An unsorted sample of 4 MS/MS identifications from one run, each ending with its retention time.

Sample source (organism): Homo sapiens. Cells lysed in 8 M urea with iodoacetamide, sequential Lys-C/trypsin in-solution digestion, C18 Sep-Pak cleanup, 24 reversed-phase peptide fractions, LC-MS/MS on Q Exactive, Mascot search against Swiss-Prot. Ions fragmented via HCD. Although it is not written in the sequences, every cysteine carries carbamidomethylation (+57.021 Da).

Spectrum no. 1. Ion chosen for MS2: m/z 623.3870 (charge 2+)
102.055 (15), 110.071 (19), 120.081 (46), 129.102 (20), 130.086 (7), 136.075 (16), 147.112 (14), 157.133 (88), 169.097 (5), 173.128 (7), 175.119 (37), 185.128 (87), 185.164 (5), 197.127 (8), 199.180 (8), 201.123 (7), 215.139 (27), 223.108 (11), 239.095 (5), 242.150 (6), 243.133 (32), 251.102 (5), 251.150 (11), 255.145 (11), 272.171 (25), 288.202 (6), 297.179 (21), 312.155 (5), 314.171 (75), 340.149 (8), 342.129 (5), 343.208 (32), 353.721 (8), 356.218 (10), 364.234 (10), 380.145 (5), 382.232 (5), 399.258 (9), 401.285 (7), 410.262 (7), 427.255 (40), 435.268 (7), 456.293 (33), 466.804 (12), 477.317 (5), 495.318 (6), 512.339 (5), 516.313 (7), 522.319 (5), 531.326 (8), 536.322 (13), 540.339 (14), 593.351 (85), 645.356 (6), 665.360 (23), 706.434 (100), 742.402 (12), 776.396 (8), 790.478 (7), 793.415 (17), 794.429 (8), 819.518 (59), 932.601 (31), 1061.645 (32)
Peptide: ALELILHLAPR
Estimated confidence: 99%
Other contenders: none
Interpreted peaks:
| m/z | ion |
|---|---|
| 102.055 | immonium E |
| 110.071 | immonium H |
| 157.133 | a2 |
| 169.097 | int(AP) |
| 175.119 | y1 |
| 185.128 | b2 |
| 215.139 | int(LE-CO) |
| 243.133 | int(LE) |
| 251.150 | int(LH) |
| 255.145 | y2-NH3 |
| 272.171 | y2 |
| 297.179 | y5^2+ |
| 314.171 | b3 |
| 343.208 | y3 |
| 353.721 | y6^2+ |
| 356.218 | int(LEL) |
| 364.234 | int(ILH) |
| 399.258 | a4 |
| 410.262 | y7^2+ |
| 427.255 | b4 |
| 435.268 | int(LHLA) |
| 456.293 | y4 |
| 466.804 | y8^2+ |
| 477.317 | int(LILH) |
| 512.339 | a5 |
| 531.326 | y9^2+ |
| 540.339 | b5 |
| 593.351 | y5 |
| 706.434 | y6 |
| 790.478 | b7 |
| 819.518 | y7 |
| 932.601 | y8 |
| 1061.645 | y9 |
Retention time: 41.4 min

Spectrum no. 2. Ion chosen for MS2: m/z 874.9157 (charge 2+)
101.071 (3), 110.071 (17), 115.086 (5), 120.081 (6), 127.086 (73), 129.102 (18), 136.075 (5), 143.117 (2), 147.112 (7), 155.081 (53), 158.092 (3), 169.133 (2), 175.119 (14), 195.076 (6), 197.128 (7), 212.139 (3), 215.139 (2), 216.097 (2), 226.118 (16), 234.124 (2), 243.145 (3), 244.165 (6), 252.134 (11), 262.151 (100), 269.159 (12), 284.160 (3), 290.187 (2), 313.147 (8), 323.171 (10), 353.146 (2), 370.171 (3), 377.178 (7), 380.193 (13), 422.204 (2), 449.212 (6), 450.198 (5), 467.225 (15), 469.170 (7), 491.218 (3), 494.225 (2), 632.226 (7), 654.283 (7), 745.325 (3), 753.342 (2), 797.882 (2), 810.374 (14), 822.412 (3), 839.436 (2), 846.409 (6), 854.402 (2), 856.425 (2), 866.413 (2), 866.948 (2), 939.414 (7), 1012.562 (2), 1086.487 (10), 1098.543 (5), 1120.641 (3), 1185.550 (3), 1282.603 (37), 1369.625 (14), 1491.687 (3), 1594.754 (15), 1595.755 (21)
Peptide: GPPQSPVFEGVYNN[Deamidated]SR
Estimated confidence: 99%
Other contenders: none
Interpreted peaks:
| m/z | ion |
|---|---|
| 101.071 | immonium Q |
| 120.081 | immonium F |
| 127.086 | a2 |
| 136.075 | immonium Y |
| 155.081 | b2 |
| 158.092 | y1-NH3 |
| 169.133 | int(PV-CO) |
| 175.119 | y1 |
| 197.128 | int(PV) |
| 216.097 | int(QS) |
| 226.118 | int(PQ) |
| 234.124 | b3-H2O |
| 252.134 | b3 |
| 262.151 | y2 |
| 284.160 | int(SPV) |
| 323.171 | int(PPQ) |
| 377.178 | y3 |
| 380.193 | b4 |
| 449.212 | b5-H2O |
| 450.198 | b5-NH3 |
| 467.225 | b5 |
| 491.218 | y4 |
| 654.283 | y5 |
| 797.882 | y14^2+ |
| 810.374 | y7 |
| 846.409 | y15^2+ |
| 939.414 | y8 |
| 1086.487 | y9 |
| 1185.550 | y10 |
| 1282.603 | y11 |
| 1369.625 | y12 |
| 1594.754 | y14 |
| 1595.755 | y14 M+1 |
Retention time: 32.6 min

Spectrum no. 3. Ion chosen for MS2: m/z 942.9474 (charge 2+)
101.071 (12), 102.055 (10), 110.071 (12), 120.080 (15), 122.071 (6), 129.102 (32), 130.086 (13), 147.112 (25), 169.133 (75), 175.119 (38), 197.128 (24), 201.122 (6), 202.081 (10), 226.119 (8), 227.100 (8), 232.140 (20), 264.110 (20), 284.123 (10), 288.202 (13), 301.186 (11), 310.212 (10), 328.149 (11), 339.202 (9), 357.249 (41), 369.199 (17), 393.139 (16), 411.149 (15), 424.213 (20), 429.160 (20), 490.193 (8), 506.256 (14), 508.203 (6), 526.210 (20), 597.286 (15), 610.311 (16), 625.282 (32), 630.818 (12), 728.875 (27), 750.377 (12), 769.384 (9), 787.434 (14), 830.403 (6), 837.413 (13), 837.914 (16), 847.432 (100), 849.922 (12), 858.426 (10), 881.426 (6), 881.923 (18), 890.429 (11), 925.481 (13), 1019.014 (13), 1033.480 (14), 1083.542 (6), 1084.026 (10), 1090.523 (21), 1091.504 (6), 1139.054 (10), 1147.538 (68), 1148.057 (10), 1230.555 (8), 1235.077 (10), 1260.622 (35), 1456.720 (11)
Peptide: [Gln->pyro-Glu]-QSTEPVLGGGEPPFHGHR
Estimated confidence: 99%
Other contenders: none
Interpreted peaks:
| m/z | ion |
|---|---|
| 101.071 | immonium Q |
| 102.055 | immonium E |
| 110.071 | immonium H |
| 120.080 | immonium F |
| 169.133 | int(PV-CO) |
| 175.119 | y1 |
| 197.128 | int(PV) |
| 284.123 | int(GEP) |
| 310.212 | int(PVL) |
| 328.149 | int(TEP) |
| 369.199 | y3 |
| 411.149 | b4-H2O |
| 429.160 | b4 |
| 506.256 | y4 |
| 508.203 | b5-H2O |
| 526.210 | b5 |
| 597.286 | a6 |
| 625.282 | b6 |
| 630.818 | y12^2+ |
| 728.875 | y14^2+ |
| 750.377 | y6 |
| 830.403 | y7-NH3 |
| 847.432 | y7 |
| 1090.523 | y10 |
| 1147.538 | y11 |
| 1260.622 | y12 |
Retention time: 30.1 min

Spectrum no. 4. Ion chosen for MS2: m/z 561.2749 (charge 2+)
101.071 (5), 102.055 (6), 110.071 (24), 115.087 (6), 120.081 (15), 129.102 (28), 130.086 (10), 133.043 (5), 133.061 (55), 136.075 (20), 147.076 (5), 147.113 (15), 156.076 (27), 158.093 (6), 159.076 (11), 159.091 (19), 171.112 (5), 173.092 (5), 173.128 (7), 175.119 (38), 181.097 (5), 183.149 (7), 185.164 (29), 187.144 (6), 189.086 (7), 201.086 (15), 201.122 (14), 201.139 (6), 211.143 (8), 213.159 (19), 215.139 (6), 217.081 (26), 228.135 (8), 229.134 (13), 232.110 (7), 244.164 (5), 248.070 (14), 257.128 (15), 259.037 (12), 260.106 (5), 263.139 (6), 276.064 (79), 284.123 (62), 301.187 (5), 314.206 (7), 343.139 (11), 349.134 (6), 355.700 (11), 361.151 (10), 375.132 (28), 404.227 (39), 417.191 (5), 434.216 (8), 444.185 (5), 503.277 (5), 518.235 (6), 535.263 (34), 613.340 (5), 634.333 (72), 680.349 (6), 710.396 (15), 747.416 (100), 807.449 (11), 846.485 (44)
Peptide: DCVIVTCVR
Estimated confidence: 99%
Other contenders: none
Interpreted peaks:
| m/z | ion |
|---|---|
| 133.043 | immonium C(cam) |
| 158.093 | y1-NH3 |
| 175.119 | y1 |
| 248.070 | a2 |
| 276.064 | b2 |
| 314.206 | int(IVT) |
| 361.151 | int(VTC) |
| 375.132 | b3 |
| 417.191 | y3-NH3 |
| 434.216 | y3 |
| 518.235 | y4-NH3 |
| 535.263 | y4 |
| 634.333 | y5 |
| 747.416 | y6 |
| 846.485 | y7 |
Retention time: 26.8 min